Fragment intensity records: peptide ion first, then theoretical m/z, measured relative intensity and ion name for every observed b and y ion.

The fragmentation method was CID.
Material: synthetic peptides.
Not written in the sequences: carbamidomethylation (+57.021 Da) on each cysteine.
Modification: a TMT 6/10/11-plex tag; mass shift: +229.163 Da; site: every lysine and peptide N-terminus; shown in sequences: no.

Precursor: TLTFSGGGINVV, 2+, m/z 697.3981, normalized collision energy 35
331.2179 25 b1
545.3496 25 b3
779.4501 25 b5
950.5145 50 b8
1063.5985 100 b9
1177.6415 25 b10

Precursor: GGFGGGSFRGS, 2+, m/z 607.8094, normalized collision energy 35
287.1917 11 b1
319.1725 3 y3
344.2131 8 b2
464.7172 2 y10 2+
466.2408 3 y4
491.2816 15 b3
526.7774 100 b9 2+
548.3030 22 b4
553.2729 3 y5
555.2881 42 b10 2+
662.3459 19 b6
667.3158 9 y7
724.3373 27 y8
749.3780 42 b7
871.4057 9 y9
896.4464 23 b8
928.4272 10 y10

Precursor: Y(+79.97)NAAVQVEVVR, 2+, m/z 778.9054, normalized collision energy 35
274.1874 1 y2
301.1870 1 y5 2+
373.2558 6 y3
473.1999 5 b1
485.7876 1 y9 2+
502.2984 6 y4
542.8091 2 y10 2+
587.2428 6 b2
601.3668 7 y5
658.2799 8 b3
729.4254 100 y6
828.3854 24 b5
899.5309 8 y8
956.4440 13 b6
970.5680 7 y9
1055.5125 7 b7
1084.6110 10 y10
1184.5551 10 b8
1283.6234 5 b9
1382.6919 9 b10